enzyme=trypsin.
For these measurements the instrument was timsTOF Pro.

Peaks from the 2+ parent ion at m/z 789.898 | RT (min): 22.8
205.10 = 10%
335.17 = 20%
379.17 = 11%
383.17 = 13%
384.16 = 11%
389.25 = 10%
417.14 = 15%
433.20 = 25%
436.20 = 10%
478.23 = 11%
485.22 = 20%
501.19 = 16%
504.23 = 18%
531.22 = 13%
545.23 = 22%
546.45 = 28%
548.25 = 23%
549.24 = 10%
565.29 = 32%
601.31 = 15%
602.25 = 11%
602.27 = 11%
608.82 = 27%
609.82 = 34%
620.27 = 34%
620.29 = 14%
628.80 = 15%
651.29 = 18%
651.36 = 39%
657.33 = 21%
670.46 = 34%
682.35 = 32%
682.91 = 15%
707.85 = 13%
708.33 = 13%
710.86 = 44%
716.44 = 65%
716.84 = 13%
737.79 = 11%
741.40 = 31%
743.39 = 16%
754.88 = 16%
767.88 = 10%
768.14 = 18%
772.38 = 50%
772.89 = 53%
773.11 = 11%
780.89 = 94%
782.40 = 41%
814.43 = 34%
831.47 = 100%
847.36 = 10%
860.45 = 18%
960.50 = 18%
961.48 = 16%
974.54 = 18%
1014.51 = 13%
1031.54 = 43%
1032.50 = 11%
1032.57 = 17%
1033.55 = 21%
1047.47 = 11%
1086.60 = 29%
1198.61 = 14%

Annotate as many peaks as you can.
b6-NH3 = 531.22, b6 = 548.25, b7-NH3 = 602.25, y11++ = 608.82, y12++ = 682.35, b14-H2O++ = 707.85, b14-NH3++ = 708.33, y13++ = 710.86, y6 = 716.44, b14++ = 716.84, precursor-H2O++ = 780.89, y7-NH3 = 814.43, y7 = 831.47, y8 = 960.50, y9-NH3 = 1014.51, y9 = 1031.54, y11-H2O = 1198.61

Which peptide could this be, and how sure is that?
ASGFNAAEDAQTLRK
Conf.: almost certain, 99%
Competing matches: -

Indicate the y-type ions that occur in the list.
y6, y7, y8, y9, y11, y12 and y13.